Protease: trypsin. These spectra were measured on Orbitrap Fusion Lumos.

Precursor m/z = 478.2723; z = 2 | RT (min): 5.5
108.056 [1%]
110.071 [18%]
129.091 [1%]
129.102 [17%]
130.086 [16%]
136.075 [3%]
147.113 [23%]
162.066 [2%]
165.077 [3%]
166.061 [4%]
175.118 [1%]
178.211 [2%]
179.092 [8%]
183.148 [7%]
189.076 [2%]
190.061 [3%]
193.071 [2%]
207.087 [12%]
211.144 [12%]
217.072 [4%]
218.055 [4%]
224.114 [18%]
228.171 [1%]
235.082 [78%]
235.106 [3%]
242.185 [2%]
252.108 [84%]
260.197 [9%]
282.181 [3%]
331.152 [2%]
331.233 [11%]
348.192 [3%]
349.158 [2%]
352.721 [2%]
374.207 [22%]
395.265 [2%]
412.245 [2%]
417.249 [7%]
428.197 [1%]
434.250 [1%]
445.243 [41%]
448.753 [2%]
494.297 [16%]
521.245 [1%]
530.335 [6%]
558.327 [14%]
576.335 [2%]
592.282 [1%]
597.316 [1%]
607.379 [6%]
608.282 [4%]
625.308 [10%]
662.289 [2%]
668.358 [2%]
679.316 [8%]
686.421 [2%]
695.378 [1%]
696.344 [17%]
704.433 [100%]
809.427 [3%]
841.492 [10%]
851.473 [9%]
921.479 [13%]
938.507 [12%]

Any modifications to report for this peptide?
None.

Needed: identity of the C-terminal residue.
Lysine, K.

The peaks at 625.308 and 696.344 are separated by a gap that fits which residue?
The separation is 71.036, consistent with alanine (A) at residue mass 71.037.

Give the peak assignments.
147.11 → y1+ +K
260.20 → y2+ +L
331.23 → y3+ +A
494.30 → y4+ +Y
607.38 → y5+ +L
704.43 → y6+ +P
352.72 → y6++
841.49 → y7+ +H
252.11 → b2+ +NH
349.16 → b3+ +P
625.31 → b5+ +LY
696.34 → b6+ +A
809.43 → b7+ +L
129.10 → y1-H2O+
130.09 → y1-NH3+
242.19 → y2-H2O+
235.08 → b2-NH3+
331.15 → b3-H2O+
608.28 → b5-NH3+
679.32 → b6-NH3+
224.11 → a2+
597.32 → a5+
183.15 → int. PL-CO
211.14 → int. PL
235.11 → int. YA
348.19 → int. LYA
374.21 → int. PLY
445.24 → int. PLYA
558.33 → int. PLYAL
110.07 → immonium H
136.08 → immonium Y

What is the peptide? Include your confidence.
NHPLYALK
Reliability: very strong

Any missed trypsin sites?
There are none.

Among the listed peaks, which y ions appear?
y1, y2, y3, y4, y5, y6 and y7.

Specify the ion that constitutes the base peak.
m/z 704.433 represents y6+, namely the last 6 residues (PLYALK), charge 1+.